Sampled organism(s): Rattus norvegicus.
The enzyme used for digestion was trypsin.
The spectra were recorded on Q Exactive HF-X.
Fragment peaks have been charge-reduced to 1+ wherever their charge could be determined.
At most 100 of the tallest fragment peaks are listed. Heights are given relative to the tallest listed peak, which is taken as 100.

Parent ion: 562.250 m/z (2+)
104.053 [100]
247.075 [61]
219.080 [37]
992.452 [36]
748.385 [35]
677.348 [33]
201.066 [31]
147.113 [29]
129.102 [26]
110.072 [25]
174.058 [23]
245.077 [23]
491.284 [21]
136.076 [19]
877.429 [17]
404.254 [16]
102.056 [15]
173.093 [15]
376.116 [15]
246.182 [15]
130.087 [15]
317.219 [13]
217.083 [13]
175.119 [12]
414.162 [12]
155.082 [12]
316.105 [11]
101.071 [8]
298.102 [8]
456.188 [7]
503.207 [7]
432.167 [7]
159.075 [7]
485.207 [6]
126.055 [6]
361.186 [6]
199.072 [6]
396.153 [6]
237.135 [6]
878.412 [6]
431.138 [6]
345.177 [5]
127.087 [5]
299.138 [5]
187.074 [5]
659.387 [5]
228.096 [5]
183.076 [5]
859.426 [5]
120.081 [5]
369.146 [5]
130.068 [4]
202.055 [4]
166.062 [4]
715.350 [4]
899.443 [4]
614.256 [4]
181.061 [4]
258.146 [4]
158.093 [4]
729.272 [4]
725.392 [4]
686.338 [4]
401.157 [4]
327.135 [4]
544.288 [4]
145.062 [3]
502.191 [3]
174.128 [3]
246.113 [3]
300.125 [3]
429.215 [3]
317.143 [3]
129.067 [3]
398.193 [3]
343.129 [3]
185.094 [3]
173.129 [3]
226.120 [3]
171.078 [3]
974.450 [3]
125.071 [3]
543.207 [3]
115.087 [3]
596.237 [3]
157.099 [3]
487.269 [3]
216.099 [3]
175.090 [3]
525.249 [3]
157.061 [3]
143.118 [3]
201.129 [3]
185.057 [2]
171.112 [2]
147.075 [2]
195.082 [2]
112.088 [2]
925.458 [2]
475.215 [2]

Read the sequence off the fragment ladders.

The precursor has m/z 562.250 and charge 2+, which gives a neutral mass of 1122.485 Da.

y fragments, read from the C-terminus, starting with one water and one proton (19.018):
y1 147.113: +128.095 = K
y2 246.182: +99.069 = V
y3 317.219: +71.037 = A
y4 404.254: +87.035 = S
y5 491.284: +87.030 = S
y 677.348: +186.064 = a gap, perhaps W, or A + D, or E + G
y 748.385: +71.037 = A
y 877.429: +129.044 = E
y 992.452: +115.023 = D
What is left from the last y ion to MH+: 131.04 = M

b fragments, read from the N-terminus, starting with one proton (1.007):
b2 247.075: +246.068 = a gap, perhaps D + M
b3 376.116: +129.041 = E

Result: MDEA(186.064 Da)SSAVK, incomplete where a mass is shown.

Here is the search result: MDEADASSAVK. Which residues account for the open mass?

186.064: DA, 186.064 by calculation
Total: 1122.486 Da calculated, 1122.485 Da from the precursor.

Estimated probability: 0.99
Peak annotations: 102.056 -> Imm-E, 104.053 -> Imm-M, 129.102 -> y1-H2O, 130.087 -> y1-NH3, 143.118 -> internal AV-CO, 147.113 -> y1, 159.075 -> internal AS, 171.112 -> internal AV, 187.074 -> internal AD, 217.083 -> internal DE-CO, 219.080 -> a2, 245.077 -> internal DE, 246.182 -> y2, 247.075 -> b2, 258.146 -> internal SAV, 317.143 -> internal ASSA, 317.219 -> y3, 345.177 -> internal SSAV, 376.116 -> b3, 404.254 -> y4, 491.284 -> y5, 677.348 -> y7, 748.385 -> y8, 859.426 -> y9-H2O, 877.429 -> y9, 974.450 -> y10-H2O, 992.452 -> y10